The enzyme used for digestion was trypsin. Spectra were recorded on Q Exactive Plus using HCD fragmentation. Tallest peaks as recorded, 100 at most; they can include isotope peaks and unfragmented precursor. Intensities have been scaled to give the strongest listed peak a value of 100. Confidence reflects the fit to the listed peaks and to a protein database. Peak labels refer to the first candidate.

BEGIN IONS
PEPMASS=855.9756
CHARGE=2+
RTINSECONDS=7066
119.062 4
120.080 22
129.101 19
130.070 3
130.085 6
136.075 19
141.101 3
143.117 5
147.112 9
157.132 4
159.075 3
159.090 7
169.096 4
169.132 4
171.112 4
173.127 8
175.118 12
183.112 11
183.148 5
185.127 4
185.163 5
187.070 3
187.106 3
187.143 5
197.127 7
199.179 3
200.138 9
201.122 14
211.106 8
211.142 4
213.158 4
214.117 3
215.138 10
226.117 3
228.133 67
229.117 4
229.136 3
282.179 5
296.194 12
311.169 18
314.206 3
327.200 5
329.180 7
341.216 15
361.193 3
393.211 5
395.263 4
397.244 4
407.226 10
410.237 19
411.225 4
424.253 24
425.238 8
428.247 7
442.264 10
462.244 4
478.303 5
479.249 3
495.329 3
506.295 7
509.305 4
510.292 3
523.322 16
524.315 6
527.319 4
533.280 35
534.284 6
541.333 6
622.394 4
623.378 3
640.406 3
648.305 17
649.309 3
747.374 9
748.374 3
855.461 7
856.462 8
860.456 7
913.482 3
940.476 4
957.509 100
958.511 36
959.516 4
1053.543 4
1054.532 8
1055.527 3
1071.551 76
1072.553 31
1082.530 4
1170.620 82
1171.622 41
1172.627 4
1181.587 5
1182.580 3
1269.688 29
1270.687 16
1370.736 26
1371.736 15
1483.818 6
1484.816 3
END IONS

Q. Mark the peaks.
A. 957.509 (y8), 1170.620 (y10), 1071.551 (y9), 228.133 (b2), 1171.622 (y10 isotope), 958.511 (y8 isotope), 533.280 (y4), 1072.553 (y9 isotope), 1269.688 (y11), 1370.736 (y12), 424.253 (b4-H2O), 410.237 (internal-VVNP), 311.169 (internal-VNP), 648.305 (y5), 523.322 (b5-H2O), 1270.687 (y11 isotope), 1371.736 (y12 isotope), 341.216 (b3), 201.122 (internal-TV), 296.194 (internal-LTV-H2O), 175.118 (y1), 183.112 (internal-TV-H2O), 442.264 (b4), 215.138 (internal-LT), 200.138 (a2), 747.374 (y6), 211.106 (b2-NH3), 1054.532 (y9-NH3), 425.238 (b4-NH3), 173.127 (internal-TV-CO), 159.090 (immonium W), 860.456 (y7), 197.127 (internal-LT-H2O), 329.180 (internal-NLT), 428.247 (internal-NLTV), 541.333 (b5), 1483.818 (y13), 534.284 (y4 isotope), 183.148 (internal-PL-CO), 185.163 (internal-LV-CO), 187.143 (internal-LT-CO), 462.244 (y3), 940.476 (y8-NH3), 213.158 (internal-LV), 211.142 (internal-PL), 959.516 (y8 2nd isotope), 1172.627 (y10 2nd isotope), 1053.543 (y9-H2O), 622.394 (b6-H2O), 649.309 (y5 isotope), 623.378 (b6-NH3), 1055.527 (y9-NH3 isotope), 361.193 (y2), 748.374 (y6 isotope), 1484.816 (y13 isotope), 229.136 (b2 isotope), 159.075 (internal-DA-CO), 214.117 (internal-VN), 187.070 (internal-DA), 314.206 (internal-LTV)

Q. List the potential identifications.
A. LNLTVVNPLVDATWR (confidence 90%)

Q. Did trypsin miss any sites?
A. No site was missed.

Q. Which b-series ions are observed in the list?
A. b2, b3, b4 and b5.

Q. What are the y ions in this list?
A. y1, y2, y3, y4, y5, y6, y7, y8, y9, y10, y11, y12 and y13.

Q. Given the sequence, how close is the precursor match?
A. Referenced to the computed m/z of 855.9805, the error is -5.7 ppm.